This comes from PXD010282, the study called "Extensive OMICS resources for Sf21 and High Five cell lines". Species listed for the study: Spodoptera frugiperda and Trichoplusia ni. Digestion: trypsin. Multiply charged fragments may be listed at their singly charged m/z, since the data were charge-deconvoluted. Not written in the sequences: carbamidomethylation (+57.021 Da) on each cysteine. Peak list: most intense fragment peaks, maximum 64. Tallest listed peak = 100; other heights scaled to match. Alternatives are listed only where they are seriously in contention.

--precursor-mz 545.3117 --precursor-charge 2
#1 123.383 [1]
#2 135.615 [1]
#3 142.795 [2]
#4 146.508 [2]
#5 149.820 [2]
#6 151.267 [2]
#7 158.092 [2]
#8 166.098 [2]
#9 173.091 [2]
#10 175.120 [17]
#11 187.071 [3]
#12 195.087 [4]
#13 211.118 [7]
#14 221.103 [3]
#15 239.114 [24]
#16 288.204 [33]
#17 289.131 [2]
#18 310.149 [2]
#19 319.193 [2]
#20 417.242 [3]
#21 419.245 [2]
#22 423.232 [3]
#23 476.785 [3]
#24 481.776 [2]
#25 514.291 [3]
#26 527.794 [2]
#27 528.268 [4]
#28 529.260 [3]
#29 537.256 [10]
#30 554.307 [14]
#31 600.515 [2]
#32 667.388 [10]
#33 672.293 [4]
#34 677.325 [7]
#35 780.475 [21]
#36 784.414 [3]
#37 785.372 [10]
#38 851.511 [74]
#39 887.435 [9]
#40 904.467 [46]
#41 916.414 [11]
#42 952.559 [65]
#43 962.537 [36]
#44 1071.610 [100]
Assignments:
175.120 y1
288.204 y2
417.242 y3
554.307 y4
667.388 y5
780.475 y6
851.511 y7
952.559 y8
476.785 y8(2+)
239.114 b2
310.149 b3
423.232 b4
158.092 y1-17
221.103 b2-18
784.414 b7-18
211.118 a2
173.091 internal TA
Candidate sequences: {"HTALLHELR": "99%"}
Modifications: none; Molecular formula: C48H80N16O13; Monoisotopic mass: 1088.6091 Da; Precursor mass error: -0.2 ppm; Order taken from the database: none